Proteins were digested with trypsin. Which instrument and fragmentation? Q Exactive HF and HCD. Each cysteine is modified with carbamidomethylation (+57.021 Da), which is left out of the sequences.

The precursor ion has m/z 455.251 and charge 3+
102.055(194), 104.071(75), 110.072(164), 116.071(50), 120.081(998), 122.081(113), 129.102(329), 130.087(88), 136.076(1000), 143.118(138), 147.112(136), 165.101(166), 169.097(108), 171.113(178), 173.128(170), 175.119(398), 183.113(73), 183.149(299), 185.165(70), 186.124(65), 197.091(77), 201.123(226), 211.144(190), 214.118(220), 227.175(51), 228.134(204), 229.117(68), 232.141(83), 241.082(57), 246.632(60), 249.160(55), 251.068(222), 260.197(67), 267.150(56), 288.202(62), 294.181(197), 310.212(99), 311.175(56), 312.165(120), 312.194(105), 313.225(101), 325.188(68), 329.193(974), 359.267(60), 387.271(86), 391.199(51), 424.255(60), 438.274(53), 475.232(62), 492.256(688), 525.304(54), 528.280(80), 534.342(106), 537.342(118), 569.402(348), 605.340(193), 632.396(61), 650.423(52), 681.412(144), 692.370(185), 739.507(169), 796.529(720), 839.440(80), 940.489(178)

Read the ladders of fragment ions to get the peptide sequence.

A neutral mass of 1362.731 Da follows from the precursor at m/z 455.251 with charge 3+.

Series: y; read from: C-terminus; start: water plus a proton (19.018):
y1 175.119: +156.101 = R
y2 232.141: +57.022 = G
y3 329.193: +97.052 = P
y4 492.256: +163.063 = Y
y5 605.340: +113.084 = L/I
y6 692.370: +87.030 = S
y7 839.440: +147.070 = F
y8 940.489: +101.049 = T
MH+ - last y ion: 423.25 = a stretch that the mass alone does not identify

Starting from a proton (1.007), the b series reads from the N-terminus:
b2 214.118: +213.111 = possibly G + R, or N + V (order not shown)
b3 311.175: +97.057 = P
b4 424.255: +113.080 = L/I
b5 525.304: +101.049 = T

From these steps alone: [213.111]PLTFSLYPGR. L = Leu or Ile.

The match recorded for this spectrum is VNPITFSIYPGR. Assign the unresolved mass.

The gap of 213.111 is VN, calculated 213.111.
Total: 1362.730 Da calculated, 1362.731 Da from the precursor.

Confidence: 99%
Assigned peaks:
F immonium 120.081
Y immonium 136.076
y(3) 2+ 165.101
int. SI-CO 173.128
y(1) 175.119
int. SI-H2O 183.113
int. PI-CO 183.149
a(2) 186.124
b(2)-NH3 197.091
int. SI 201.123
int. PI 211.144
b(2) 214.118
y(2) 232.141
y(4) 2+ 246.632
int. PIT-H2O 294.181
b(3) 311.175
y(3)-NH3 312.165
int. PIT 312.194
int. NPI 325.188
y(3) 329.193
b(4) 424.255
y(4)-NH3 475.232
y(4) 492.256
b(5) 525.304
y(5) 605.340
y(6) 692.370
y(7) 839.440
y(8) 940.489